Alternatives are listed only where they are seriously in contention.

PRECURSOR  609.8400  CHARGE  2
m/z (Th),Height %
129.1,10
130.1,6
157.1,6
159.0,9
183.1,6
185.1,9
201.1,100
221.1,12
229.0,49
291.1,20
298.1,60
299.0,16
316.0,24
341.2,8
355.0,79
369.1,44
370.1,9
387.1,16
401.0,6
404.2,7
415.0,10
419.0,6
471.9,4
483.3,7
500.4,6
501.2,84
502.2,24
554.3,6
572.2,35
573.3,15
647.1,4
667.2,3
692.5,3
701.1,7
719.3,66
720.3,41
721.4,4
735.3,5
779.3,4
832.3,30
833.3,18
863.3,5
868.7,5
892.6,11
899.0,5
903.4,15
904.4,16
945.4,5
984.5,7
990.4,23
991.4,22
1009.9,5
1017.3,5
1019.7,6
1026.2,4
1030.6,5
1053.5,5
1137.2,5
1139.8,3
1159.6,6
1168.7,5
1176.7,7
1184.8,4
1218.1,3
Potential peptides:
1. DLSAIFAPLSGK - 99%
Molecular formula: C56H91N13O17; Calculated mass: 1217.6656 Da; Matched intensity: 63%; Bond coverage: 8 of 11; Stretches of unproven order: D1-L2, S10-K12
Peaks accounted for: 129.1 [y1-H2O]; 201.1 [a2]; 229.0 [b2]; 291.1 [y3]; 298.1 [b3-H2O]; 316.0 [b3]; 369.1 [b4-H2O]; 370.1 [b4-H2O isotope]; 387.1 [b4]; 404.2 [y4]; 483.3 [y5-H2O]; 501.2 [y5]; 502.2 [y5 isotope]; 554.3 [y6-H2O]; 572.2 [y6]; 573.3 [y6 isotope]; 647.1 [b6]; 719.3 [y7]; 832.3 [y8]; 833.3 [y8 isotope]; 903.4 [y9]; 990.4 [y10]

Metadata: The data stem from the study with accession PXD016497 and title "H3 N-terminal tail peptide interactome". Species: Xenopus laevis. Conditions of this sample: material: egg extract; extract: biotinylated H3.3 N-terminal tail peptide pull-down, streptavidin beads. Digestion enzyme: trypsin. The instrument was Orbitrap Fusion, and the fragmentation method was HCD. Fragment tolerance: 0.5 m/z.